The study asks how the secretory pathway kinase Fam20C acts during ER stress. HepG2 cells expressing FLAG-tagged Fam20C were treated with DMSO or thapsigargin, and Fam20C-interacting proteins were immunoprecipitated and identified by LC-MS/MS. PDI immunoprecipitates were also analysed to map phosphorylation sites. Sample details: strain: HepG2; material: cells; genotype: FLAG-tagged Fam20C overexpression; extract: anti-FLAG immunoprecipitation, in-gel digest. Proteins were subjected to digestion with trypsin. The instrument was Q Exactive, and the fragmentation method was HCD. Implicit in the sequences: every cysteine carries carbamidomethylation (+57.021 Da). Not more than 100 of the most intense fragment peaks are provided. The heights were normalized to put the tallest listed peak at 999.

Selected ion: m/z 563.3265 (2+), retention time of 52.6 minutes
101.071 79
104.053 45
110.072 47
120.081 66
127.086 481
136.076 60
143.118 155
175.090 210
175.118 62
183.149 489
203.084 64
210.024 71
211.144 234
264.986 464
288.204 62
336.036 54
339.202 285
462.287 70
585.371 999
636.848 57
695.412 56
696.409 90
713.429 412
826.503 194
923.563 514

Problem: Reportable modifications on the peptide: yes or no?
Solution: No, nothing to report.

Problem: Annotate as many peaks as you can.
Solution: 175.118 -> y(1) | 288.204 -> y(2) | 585.371 -> y(5) | 713.429 -> y(6) | 923.563 -> y(8) | 462.287 -> y(8)++ | 203.084 -> b(2) | 695.412 -> y(6)-H2O | 696.409 -> y(6)-NH3 | 175.090 -> a(2) | 183.149 -> internal PL-CO | 211.144 -> internal PL | 339.202 -> internal PLQ | 101.071 -> immonium Q | 104.053 -> immonium M

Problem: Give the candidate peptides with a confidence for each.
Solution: {"AMPLQPSILR": "very high, 99%"}

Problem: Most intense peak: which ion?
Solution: The peak at m/z 585.371 is the ion y(5), which here means the last 5 residues (PSILR), charge 1+.

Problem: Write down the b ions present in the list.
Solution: b2.

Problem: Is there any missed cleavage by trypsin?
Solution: None.

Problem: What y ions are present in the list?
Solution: y1, y2, y5, y6 and y8.